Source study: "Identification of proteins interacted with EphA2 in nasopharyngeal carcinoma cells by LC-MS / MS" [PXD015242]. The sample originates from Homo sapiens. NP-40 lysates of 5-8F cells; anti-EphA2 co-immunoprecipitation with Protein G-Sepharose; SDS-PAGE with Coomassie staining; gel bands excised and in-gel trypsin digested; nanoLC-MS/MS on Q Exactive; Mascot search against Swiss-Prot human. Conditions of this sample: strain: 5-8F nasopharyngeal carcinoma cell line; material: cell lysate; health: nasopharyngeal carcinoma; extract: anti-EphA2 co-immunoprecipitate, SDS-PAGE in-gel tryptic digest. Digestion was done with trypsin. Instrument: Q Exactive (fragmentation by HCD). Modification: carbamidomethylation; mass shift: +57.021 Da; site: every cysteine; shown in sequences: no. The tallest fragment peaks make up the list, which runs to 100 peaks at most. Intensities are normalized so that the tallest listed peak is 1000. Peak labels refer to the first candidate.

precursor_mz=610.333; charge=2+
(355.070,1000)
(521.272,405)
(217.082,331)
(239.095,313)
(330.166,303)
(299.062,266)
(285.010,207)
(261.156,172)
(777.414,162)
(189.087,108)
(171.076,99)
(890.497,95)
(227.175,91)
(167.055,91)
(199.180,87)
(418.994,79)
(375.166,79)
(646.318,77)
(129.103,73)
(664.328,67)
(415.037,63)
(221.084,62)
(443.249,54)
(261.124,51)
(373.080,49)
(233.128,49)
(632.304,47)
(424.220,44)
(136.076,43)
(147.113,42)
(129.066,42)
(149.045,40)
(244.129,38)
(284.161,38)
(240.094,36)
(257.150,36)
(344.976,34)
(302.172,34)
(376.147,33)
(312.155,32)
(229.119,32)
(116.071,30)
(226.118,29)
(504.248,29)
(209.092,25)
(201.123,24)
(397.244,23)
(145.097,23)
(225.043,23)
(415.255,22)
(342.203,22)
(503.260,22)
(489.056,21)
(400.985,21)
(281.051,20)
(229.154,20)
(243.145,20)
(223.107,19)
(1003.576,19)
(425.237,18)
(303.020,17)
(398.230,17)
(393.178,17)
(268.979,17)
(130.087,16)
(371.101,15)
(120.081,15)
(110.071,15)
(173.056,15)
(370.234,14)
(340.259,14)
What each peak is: y1 +K = 147.11; y2 +N = 261.16; y7 = 777.41; y8 +L = 890.50; y9 +I = 1003.58; b2 +TD = 217.08; b3 +I = 330.17; b4 +L = 443.25; y1-18 = 129.10; y1-17 = 130.09; y2-18 = 243.15; y2-17 = 244.13; b3-18 = 312.16; b4-18 = 425.24; a2 = 189.09; a3 = 302.17; a4 = 415.26; DIL internal = 342.20
Putative peptide: TDILSLTSQNK (0.90) or TDILLSTSQNK (0.10)
PTMs: none | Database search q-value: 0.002 | Species: Homo sapiens | Precursor neutral mass: 1218.651 Da | Order not fixed by the main ion series: T1-D2, S5-Q9